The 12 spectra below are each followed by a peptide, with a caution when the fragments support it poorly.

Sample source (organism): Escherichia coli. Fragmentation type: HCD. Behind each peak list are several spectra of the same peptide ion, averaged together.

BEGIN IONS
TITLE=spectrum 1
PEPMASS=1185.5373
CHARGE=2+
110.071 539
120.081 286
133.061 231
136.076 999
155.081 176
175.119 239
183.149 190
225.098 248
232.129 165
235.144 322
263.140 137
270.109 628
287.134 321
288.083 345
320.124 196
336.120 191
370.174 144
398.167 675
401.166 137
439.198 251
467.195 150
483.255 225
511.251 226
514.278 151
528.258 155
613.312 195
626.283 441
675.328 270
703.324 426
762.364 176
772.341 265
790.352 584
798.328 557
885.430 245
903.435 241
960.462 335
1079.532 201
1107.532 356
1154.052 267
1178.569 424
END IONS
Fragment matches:
- 110.071: imm. H
- 120.081: imm. F
- 133.061: y1
- 136.076: imm. Y
- 155.081: int PG
- 225.098: int HS
- 232.129: y2
- 235.144: int YV-CO
- 263.140: int YV
- 270.109: int PGD
- 288.083: int DGD
- 320.124: b3
- 336.120: int GDY
- 398.167: int PGDQ
- 401.166: int LDGD
- 439.198: a4
- 467.195: b4
- 511.251: int PGDQL
- 626.283: int PGDQLD
- 675.328: a6
- 703.324: b6
- 762.364: a7
- 772.341: b7-H2O
- 790.352: b7
- 885.430: b8-H2O
- 903.435: b8
- 960.462: b9
- 1079.532: a10
- 1107.532: b10
- 1178.569: b11
Likeliest peptide: FDGFVHSIGFAPGDQLDGDYVN
Chance of being right: 90%
Runners-up: n/a
PTMs: none
Theoretical neutral mass: 2369.0600 Da
Backbone bonds with an ion: 10 of 21
Residues whose order the peaks leave open: F1-G3, V5-H6, P12-Y20

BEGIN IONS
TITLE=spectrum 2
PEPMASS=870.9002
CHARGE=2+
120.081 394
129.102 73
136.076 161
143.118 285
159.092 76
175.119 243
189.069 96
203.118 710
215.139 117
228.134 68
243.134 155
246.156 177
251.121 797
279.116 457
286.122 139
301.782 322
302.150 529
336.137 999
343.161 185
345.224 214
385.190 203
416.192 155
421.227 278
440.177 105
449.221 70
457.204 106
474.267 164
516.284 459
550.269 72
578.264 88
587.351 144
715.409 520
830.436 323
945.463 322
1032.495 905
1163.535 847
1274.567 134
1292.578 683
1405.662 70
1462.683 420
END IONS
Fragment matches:
- 120.081: imm. F
- 175.119: y1
- 189.069: int MG
- 215.139: int LE-CO
- 243.134: int LE
- 246.156: y2
- 251.121: a2
- 279.116: b2
- 302.150: int MGL
- 336.137: b3
- 345.224: y3
- 421.227: a4
- 449.221: b4
- 474.267: y4
- 550.269: a5
- 578.264: b5
- 587.351: y5
- 715.409: y7
- 830.436: y8
- 945.463: y9
- 1032.495: y10
- 1163.535: y11
- 1274.567: y12-H2O
- 1292.578: y12
- 1405.662: y13
- 1462.683: y14
Likeliest peptide: FMGLEMSDDGALEVAR
Chance of being right: 99%
Runners-up: n/a
PTMs: none
Theoretical neutral mass: 1739.7859 Da
Backbone bonds with an ion: 13 of 15
Residues whose order the peaks leave open: F1-M2, G10-A11

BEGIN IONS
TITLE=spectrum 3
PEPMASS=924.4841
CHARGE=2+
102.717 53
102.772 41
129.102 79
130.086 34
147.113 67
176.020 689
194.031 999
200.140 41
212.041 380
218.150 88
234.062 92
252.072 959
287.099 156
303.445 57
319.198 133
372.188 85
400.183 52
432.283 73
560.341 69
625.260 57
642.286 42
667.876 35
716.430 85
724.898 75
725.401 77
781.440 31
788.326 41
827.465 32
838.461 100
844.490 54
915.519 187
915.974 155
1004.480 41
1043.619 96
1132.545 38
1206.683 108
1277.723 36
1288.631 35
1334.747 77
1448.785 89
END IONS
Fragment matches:
- 129.102: y1-H2O
- 130.086: y1-NH3
- 147.113: y1
- 200.140: y2-H2O
- 218.150: y2
- 287.099: b3
- 319.198: y3
- 372.188: a4
- 400.183: b4
- 432.283: y4
- 560.341: y5
- 625.260: b7-NH3
- 642.286: b7
- 667.876: y13++
- 716.430: y7
- 724.898: y14++
- 725.401: y14++ 13C
- 781.440: y15++
- 788.326: b8-NH3
- 827.465: y8-NH3
- 838.461: y16++
- 844.490: y8
- 915.519: y9
- 915.974: precursor-NH3++
- 1004.480: b10
- 1043.619: y10
- 1132.545: b11
- 1206.683: y11
- 1277.723: y12
- 1288.631: b13
- 1334.747: y13
- 1448.785: y14
Likeliest peptide: GDNINGAYKAQGVQLTAK
Chance of being right: 99%
Runners-up: n/a
PTMs: none
Theoretical neutral mass: 1846.9537 Da
Backbone bonds with an ion: 15 of 17
Residues whose order the peaks leave open: G1-D2, G12-V13

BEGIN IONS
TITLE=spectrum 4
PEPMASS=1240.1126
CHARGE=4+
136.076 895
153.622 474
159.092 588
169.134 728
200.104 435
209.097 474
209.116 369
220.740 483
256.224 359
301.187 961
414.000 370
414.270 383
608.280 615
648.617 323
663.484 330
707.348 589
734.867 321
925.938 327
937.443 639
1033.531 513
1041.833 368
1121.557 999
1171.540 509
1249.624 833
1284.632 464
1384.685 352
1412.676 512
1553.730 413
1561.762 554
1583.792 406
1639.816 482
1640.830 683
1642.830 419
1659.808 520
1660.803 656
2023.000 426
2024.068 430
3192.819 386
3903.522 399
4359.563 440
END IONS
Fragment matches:
- 136.076: imm. Y
- 159.092: imm. W
- 200.104: int AQ
- 301.187: y3
- 414.270: y4
- 608.280: b6
- 707.348: b7
- 937.443: b9
- 1121.557: b11
- 1171.540: y10
- 1249.624: b12
- 1284.632: y11
- 1384.685: a13
- 1412.676: b13
- 1561.762: y27++
- 1583.792: y14
- 1639.816: b16
- 1640.830: b16 13C
- 1659.808: y29++
- 2023.000: y18
Likeliest peptide: GHGQEVVETLAQYAGVPVWN(deam)GLTNEFHPTQLLADLMTMQEHLPGK
Chance of being right: 75%
Runners-up: GHGQEVVETLAQYAGVPVWNGLTN(deam)EFHPTQLLADLMTMQEHLPGK, 10%
Positional isomers that this scan does not fully resolve.

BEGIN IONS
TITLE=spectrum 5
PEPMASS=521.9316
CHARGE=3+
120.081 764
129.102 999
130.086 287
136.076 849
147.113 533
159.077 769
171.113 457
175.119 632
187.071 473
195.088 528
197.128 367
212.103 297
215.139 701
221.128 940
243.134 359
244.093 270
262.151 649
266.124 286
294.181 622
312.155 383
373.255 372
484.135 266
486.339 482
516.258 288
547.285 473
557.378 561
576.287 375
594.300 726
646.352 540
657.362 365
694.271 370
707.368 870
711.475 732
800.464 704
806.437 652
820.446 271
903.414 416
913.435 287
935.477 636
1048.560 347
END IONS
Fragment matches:
- 120.081: imm. F
- 129.102: y1-H2O
- 130.086: y1-NH3
- 136.076: imm. Y
- 147.113: y1
- 195.088: b2
- 197.128: y3++
- 212.103: int GGP
- 266.124: b3
- 294.181: y2
- 516.258: precursor-NH3+++
- 576.287: b7-H2O
- 594.300: b7
- 657.362: y5
Likeliest peptide: GHATLGGPN(deam)TTYVFK
Chance of being right: 99%
Runners-up: n/a
PTMs: deamidation on N9
Theoretical neutral mass: 1562.7729 Da
Backbone bonds with an ion: 7 of 14
Residues whose order the peaks leave open: G1-H2, T4-G7, P8-T10, T11-Y12

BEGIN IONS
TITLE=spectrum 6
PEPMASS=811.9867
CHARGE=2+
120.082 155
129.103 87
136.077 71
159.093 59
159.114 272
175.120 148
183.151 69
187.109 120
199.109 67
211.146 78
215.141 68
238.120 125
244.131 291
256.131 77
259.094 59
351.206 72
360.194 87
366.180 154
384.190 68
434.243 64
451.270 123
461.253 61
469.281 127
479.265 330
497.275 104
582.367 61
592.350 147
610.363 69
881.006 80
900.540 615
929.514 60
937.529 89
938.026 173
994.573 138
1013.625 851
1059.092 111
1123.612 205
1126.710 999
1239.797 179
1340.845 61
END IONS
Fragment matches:
- 175.120: y1
- 183.151: int PL-CO
- 199.109: int PT
- 211.146: int PL
- 215.141: int TI
- 238.120: int GPT-H2O
- 256.131: int GPT
- 366.180: b5-H2O
- 384.190: b5
- 469.281: a6
- 479.265: b6-H2O
- 497.275: b6
- 582.367: a7
- 592.350: b7-H2O
- 610.363: b7
- 900.540: y8
- 1013.625: y9
- 1126.710: y10
- 1239.797: y11
- 1340.845: y12
Likeliest peptide: GAGPTIIISPLLALMR
Chance of being right: 90%
Runners-up: n/a
PTMs: none
Theoretical neutral mass: 1621.9589 Da
Backbone bonds with an ion: 6 of 15
Residues whose order the peaks leave open: G1-P4, S9-M15

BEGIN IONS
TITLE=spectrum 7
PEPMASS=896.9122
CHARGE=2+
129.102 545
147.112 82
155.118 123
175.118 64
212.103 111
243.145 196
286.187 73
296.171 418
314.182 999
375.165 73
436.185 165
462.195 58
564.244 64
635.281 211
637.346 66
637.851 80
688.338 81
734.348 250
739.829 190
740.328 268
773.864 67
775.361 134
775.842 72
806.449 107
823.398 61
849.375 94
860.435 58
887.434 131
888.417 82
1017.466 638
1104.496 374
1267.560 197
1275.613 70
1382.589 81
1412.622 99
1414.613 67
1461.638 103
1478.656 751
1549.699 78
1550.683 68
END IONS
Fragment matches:
- 129.102: y1-H2O
- 147.112: y1
- 243.145: b3
- 286.187: a4
- 296.171: b4-H2O
- 314.182: b4
- 436.185: y3
- 564.244: y4
- 635.281: y5
- 734.348: y6
- 740.328: y13++
- 775.842: y14++
- 849.375: y7
- 1017.466: y9
- 1104.496: y10
- 1267.560: y11
- 1382.589: y12
- 1461.638: y13-H2O
- 1550.683: y14
Likeliest peptide: GGKAPN(deam)YSPADVAQC(cam)EK
Chance of being right: 99%
Runners-up: n/a
PTMs: deamidation on N6 and carbamidomethylation on C15
Theoretical neutral mass: 1791.8098 Da
Backbone bonds with an ion: 12 of 16
Residues whose order the peaks leave open: G1-K3, P9-A10, C15-E16

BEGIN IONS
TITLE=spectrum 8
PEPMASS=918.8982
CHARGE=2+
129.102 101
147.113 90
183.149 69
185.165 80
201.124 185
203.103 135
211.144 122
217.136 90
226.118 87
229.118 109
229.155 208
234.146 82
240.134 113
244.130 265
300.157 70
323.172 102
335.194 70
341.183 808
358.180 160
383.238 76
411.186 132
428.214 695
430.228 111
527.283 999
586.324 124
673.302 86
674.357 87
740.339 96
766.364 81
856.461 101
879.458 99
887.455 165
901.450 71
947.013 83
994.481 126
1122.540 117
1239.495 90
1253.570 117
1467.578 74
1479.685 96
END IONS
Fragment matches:
- 766.364: y6
- 879.458: y7
- 994.481: y8
- 1122.540: y9
- 1239.495: b11-NH3
Likeliest peptide: E(pyro)TEPEM(ox)QDINAFQMR
Chance of being right: 90%
Runners-up: n/a
PTMs: cyclisation to pyroglutamate on E1 and oxidation on M6
Theoretical neutral mass: 1835.7818 Da
Backbone bonds with an ion: 4 of 14
Residues whose order the peaks leave open: E1-M6, N10-R15

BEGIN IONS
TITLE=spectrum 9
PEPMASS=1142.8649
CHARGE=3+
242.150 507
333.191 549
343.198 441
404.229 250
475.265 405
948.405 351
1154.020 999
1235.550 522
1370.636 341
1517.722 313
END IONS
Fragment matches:
- 242.150: b3
- 333.191: y2
- 343.198: b4
- 404.229: y3
- 475.265: y4
- 948.405: y8
- 1154.020: y20++
- 1235.550: y21++
- 1370.636: y11
Likeliest peptide: GAITSGELDIYPEYTGNGAFFFKDENDAAWK
Chance of being right: 90%
Runners-up: n/a
PTMs: none
Theoretical neutral mass: 3425.5728 Da
Backbone bonds with an ion: 9 of 30
Residues whose order the peaks leave open: G1-I3, S5-I10, P12-F20, F21-K23, D24-D27, W30-K31

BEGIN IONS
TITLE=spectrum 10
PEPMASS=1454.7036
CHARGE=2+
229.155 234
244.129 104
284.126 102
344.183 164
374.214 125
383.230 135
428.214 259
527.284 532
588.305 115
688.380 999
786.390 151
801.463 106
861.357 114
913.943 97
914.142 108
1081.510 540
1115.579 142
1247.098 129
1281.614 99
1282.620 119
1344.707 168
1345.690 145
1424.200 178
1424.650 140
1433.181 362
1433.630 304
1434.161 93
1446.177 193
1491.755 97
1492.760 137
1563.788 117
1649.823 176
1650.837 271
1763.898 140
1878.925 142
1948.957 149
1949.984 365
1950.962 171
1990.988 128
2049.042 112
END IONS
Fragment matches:
- 284.126: int PDA
- 428.214: int GQEL
- 688.380: y6
- 801.463: y7
- 861.357: b8
- 1115.579: y10
- 1344.707: y12
- 1345.690: y12 13C
- 1446.177: precursor-NH3++
- 1491.755: y13
- 1492.760: y13 13C
- 1649.823: y15
- 1650.837: y15 13C
- 1948.957: y18
Likeliest peptide: FLSDDPDAVADLSAFTQGQELPPGVYR
Chance of being right: 90%
Runners-up: n/a
PTMs: none
Theoretical neutral mass: 2907.3927 Da
Backbone bonds with an ion: 8 of 26
Residues whose order the peaks leave open: F1-A8, A10-L12, S13-A14, T16-Q17, G18-E20, P22-R27

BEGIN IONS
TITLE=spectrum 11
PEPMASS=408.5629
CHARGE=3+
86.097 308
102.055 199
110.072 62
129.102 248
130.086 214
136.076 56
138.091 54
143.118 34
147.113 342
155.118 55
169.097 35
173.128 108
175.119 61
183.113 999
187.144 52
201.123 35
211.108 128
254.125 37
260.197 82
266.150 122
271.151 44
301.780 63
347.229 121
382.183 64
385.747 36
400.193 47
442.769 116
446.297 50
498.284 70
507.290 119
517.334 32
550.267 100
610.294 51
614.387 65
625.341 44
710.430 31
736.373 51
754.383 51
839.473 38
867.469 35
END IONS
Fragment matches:
- 86.097: imm. L/I
- 102.055: imm. E
- 129.102: y1-H2O
- 130.086: y1-NH3
- 147.113: y1
- 169.097: int PA
- 173.128: int SL-CO
- 183.113: a2
- 201.123: int SL
- 211.108: b2
- 260.197: y2
- 271.151: int NR
- 347.229: y3
- 382.183: int ENR-H2O
- 385.747: y7++
- 400.193: int ENR
- 442.769: y8++
- 446.297: y4
- 498.284: y9-H2O++
- 507.290: y9++
- 517.334: y5
- 610.294: b5
- 614.387: y6
Likeliest peptide: E(pyro)VENRPAVSLK
Chance of being right: 99%
Runners-up: n/a
PTMs: cyclisation to pyroglutamate on E1
Theoretical neutral mass: 1222.6670 Da
Backbone bonds with an ion: 9 of 10
Residues whose order the peaks leave open: E1-V2

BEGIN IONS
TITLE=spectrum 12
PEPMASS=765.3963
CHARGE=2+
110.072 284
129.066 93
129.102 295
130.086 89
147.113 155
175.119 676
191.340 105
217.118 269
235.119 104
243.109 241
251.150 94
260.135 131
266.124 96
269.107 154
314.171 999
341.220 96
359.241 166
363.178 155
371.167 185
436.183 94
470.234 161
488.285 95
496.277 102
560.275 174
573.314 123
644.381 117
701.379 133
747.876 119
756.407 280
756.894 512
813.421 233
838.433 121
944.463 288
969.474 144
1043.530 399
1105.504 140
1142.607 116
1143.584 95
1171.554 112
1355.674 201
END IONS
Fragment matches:
- 129.066: b2
- 175.119: y1
- 243.109: b3
- 314.171: int EIA
- 359.241: y3
- 371.167: b4
- 470.234: b5
- 488.285: y4
- 644.381: y5
- 813.421: y7-NH3
- 944.463: y8-NH3
- 1043.530: y9-NH3
- 1142.607: y10-NH3
- 1171.554: b11
- 1355.674: b13
Likeliest peptide: GANQVVMGEREIAR
Chance of being right: 99%
Runners-up: n/a
PTMs: none
Theoretical neutral mass: 1528.7780 Da
Backbone bonds with an ion: 8 of 13
Residues whose order the peaks leave open: G1-A2, V6-E9, I12-A13